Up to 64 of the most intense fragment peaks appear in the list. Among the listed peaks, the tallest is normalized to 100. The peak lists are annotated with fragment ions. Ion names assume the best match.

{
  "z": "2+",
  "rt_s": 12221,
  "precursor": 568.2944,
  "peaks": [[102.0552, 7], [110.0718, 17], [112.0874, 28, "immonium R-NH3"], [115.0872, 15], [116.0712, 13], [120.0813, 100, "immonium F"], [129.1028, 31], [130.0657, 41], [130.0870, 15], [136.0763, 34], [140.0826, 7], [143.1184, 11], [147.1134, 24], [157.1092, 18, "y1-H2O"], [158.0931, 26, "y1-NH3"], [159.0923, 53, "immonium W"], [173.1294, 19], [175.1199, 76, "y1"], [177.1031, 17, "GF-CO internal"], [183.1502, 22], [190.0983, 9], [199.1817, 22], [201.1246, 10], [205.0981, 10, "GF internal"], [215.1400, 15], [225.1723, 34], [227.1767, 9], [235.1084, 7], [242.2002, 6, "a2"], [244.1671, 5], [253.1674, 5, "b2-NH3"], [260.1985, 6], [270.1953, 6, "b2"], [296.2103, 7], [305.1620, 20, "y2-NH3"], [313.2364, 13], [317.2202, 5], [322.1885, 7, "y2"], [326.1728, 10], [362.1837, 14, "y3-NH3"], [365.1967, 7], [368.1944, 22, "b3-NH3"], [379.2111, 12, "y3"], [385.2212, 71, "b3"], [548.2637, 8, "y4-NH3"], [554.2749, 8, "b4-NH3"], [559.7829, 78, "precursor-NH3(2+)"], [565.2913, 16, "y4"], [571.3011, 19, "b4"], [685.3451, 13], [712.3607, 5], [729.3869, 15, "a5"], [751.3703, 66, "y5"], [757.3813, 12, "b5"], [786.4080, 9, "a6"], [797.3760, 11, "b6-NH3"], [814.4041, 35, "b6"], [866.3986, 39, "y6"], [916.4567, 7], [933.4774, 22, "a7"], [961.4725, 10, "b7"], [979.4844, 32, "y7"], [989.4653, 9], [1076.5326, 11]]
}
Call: RIDWWGFR [very high]
Modified residues: none | Formula: C55H74N16O11 | Error: +1.7 ppm | Explained intensity: 65% | Cleavages seen: 7 of 7 | Specificity: one end was not made by the enzyme

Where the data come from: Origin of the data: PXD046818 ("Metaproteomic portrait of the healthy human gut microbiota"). Conditions of this sample: organism: human gut metagenome; material: feces; clinical group: healthy. Digestion protease: trypsin. Measured on orbitrap (HCD).